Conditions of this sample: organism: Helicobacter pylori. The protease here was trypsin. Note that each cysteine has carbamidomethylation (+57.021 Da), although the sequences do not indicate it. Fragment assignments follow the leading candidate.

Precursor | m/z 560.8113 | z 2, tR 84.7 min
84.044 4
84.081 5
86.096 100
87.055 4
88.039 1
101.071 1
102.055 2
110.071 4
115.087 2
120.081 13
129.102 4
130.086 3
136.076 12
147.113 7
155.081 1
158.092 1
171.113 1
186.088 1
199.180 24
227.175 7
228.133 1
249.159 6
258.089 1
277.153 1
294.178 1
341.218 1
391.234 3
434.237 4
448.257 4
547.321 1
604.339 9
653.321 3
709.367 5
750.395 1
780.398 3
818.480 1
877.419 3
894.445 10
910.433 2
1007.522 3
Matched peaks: 147.113 [y1], 294.178 [y2], 391.234 [y3], 448.257 [y4], 709.367 [y6], 780.398 [y7], 894.445 [y8], 1007.522 [y9], 227.175 [b2], 341.218 [b3], 129.102 [y1-H2O], 130.086 [y1-NH3], 277.153 [y2-NH3], 877.419 [y8-NH3], 199.180 [a2], 155.081 [internal GP], 158.092 [internal NA-CO], 186.088 [internal NA], 228.133 [internal LN], 84.081 [imm K-NH3], 86.096 [imm L/I], 87.055 [imm N], 120.081 [imm F]
Ranking:
* LLNAFNGPFK [confident]
PTMs: none | Formula: C54H81N13O13 | Calculated monoisotopic mass: 1119.6077 Da | Mass error: +0.3 ppm | Share of listed intensity explained: 78% | Order not fixed by the main ion series: F5-N6